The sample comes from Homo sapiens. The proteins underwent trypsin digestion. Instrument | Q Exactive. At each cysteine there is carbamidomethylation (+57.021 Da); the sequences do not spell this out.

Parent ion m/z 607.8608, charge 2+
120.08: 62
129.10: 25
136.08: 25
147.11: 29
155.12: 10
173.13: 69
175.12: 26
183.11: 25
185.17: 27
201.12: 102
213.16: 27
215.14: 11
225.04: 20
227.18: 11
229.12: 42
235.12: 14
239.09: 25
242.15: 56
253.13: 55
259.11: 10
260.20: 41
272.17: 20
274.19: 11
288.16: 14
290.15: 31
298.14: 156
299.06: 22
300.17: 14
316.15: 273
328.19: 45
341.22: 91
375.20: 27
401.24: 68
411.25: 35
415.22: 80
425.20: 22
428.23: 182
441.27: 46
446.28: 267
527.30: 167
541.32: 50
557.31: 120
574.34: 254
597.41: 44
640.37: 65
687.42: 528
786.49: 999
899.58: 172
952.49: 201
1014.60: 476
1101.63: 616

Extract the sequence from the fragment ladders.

The precursor, m/z 607.8608 with charge state 2+, has neutral mass 1213.707 Da.

Here is the y series, read from the C-terminus and starting from water plus a proton (19.018):
y1 147.11: +128.09 = K
y2 260.20: +113.09 = L/I
y3 446.28: +186.08 = W
y4 574.34: +128.06 = Q
y5 687.42: +113.08 = L/I
y6 786.49: +99.07 = V
y7 899.58: +113.09 = L/I
y8 1014.60: +115.02 = D
y9 1101.63: +87.03 = S
From the end of the y ladder to the whole peptide (MH+): 113.08 = L/I

b ladder, starting at 1.007 for a proton, read from the N-terminus:
b2 201.12: +200.11 = tentatively L/I + S, or T + V, order unknown
b3 316.15: +115.03 = D

We match the spectrum to LSDIVIQWLK, calculated mass 1213.707 Da. Caveat: nothing in these steps tells L from I.

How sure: 99%
Ion assignments: 147.11 -> y1 | 260.20 -> y2 | 446.28 -> y3 | 574.34 -> y4 | 687.42 -> y5 | 786.49 -> y6 | 899.58 -> y7 | 1014.60 -> y8 | 1101.63 -> y9 | 201.12 -> b2 | 316.15 -> b3 | 129.10 -> y1-H2O | 557.31 -> y4-NH3 | 183.11 -> b2-H2O | 298.14 -> b3-H2O | 173.13 -> a2 | 288.16 -> a3 | 185.17 -> internal IV-CO | 213.16 -> internal IV | 229.12 -> internal DI | 242.15 -> internal IQ | 272.17 -> internal WL-CO | 300.17 -> internal WL | 328.19 -> internal DIV | 341.22 -> internal VIQ | 415.22 -> internal SDIV | 428.23 -> internal IQW | 441.27 -> internal DIVI | 527.30 -> internal VIQW | 541.32 -> internal IQWL